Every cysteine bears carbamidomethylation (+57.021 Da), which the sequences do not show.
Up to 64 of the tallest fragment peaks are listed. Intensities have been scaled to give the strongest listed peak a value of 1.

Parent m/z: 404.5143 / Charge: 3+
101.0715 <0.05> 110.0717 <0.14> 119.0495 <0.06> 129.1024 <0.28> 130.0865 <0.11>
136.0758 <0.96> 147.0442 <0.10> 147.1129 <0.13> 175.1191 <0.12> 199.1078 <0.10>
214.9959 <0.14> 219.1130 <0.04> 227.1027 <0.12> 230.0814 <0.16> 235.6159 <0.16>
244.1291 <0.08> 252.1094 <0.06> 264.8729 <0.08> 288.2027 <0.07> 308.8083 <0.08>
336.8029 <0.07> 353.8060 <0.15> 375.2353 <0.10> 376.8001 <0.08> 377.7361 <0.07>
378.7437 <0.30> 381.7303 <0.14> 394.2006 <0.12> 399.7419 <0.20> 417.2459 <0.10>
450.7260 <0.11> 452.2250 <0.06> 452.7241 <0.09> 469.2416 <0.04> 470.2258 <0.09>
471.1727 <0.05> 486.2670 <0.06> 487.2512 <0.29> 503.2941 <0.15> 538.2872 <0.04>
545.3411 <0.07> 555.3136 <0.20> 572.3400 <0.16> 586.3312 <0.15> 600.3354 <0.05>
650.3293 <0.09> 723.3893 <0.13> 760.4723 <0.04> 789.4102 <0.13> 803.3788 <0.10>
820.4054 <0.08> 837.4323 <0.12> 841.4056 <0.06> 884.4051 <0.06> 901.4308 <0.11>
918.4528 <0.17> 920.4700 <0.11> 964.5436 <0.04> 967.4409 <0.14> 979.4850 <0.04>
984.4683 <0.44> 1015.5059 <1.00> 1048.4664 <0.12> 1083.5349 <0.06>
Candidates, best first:
  YM[Oxidation]NHM[Oxidation]QSLR [99%]
Modifications: oxidation on M2 and oxidation on M5
Molecular formula: C49H78N16O16S2
Mass error: -1.0 ppm
Explained intensity: 33%
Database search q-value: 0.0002
Protein match: E3 ubiquitin-protein ligase ARIH1 (ARIH1, Q9Y4X5)
Protein's organism: Homo sapiens
Order not shown by the fragments: none
Ion assignments:
101.0715 <0.05>(Q immonium) 110.0717 <0.14>(H immonium) 119.0495 <0.06>(none) 129.1024 <0.28>(none) 130.0865 <0.11>(none)
136.0758 <0.96>(Y immonium) 147.0442 <0.10>(none) 147.1129 <0.13>(none) 175.1191 <0.12>(y1+) 199.1078 <0.10>(none)
214.9959 <0.14>(none) 219.1130 <0.04>(none) 227.1027 <0.12>(none) 230.0814 <0.16>(none) 235.6159 <0.16>(none)
244.1291 <0.08>(none) 252.1094 <0.06>(none) 264.8729 <0.08>(none) 288.2027 <0.07>(y2+) 308.8083 <0.08>(none)
336.8029 <0.07>(none) 353.8060 <0.15>(none) 375.2353 <0.10>(y3+) 376.8001 <0.08>(none) 377.7361 <0.07>(none)
378.7437 <0.30>(none) 381.7303 <0.14>(none) 394.2006 <0.12>(y6++) 399.7419 <0.20>(none) 417.2459 <0.10>(none)
450.7260 <0.11>(none) 452.2250 <0.06>(none) 452.7241 <0.09>(none) 469.2416 <0.04>(none) 470.2258 <0.09>(none)
471.1727 <0.05>(none) 486.2670 <0.06>(y4-NH3+) 487.2512 <0.29>(none) 503.2941 <0.15>(y4+) 538.2872 <0.04>(none)
545.3411 <0.07>(none) 555.3136 <0.20>(none) 572.3400 <0.16>(none) 586.3312 <0.15>(y5-CH4SO+) 600.3354 <0.05>(none)
650.3293 <0.09>(y5+) 723.3893 <0.13>(y6-CH4SO+) 760.4723 <0.04>(none) 789.4102 <0.13>(none) 803.3788 <0.10>(none)
820.4054 <0.08>(none) 837.4323 <0.12>(y7-CH4SO+) 841.4056 <0.06>(none) 884.4051 <0.06>(y7-NH3+) 901.4308 <0.11>(y7+)
918.4528 <0.17>(none) 920.4700 <0.11>(none) 964.5436 <0.04>(none) 967.4409 <0.14>(none) 979.4850 <0.04>(none)
984.4683 <0.44>(y8-CH4SO+) 1015.5059 <1.00>(none) 1048.4664 <0.12>(y8+) 1083.5349 <0.06>(none)

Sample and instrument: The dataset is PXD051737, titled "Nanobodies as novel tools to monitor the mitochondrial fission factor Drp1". The origin of the sample is Homo sapiens. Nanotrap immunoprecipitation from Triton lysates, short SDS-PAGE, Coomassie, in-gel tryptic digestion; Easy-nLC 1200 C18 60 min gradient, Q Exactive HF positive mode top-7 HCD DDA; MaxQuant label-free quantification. Sample conditions: strain: HEK293; material: cell lysate pull-down (bound fraction); extract: nanotrap immunoprecipitation. Peptides were generated by digestion with trypsin. Note that the instrument was Q Exactive HF. These are deconvoluted peaks, so an ion of higher charge, the precursor included, can appear at its 1+ m/z.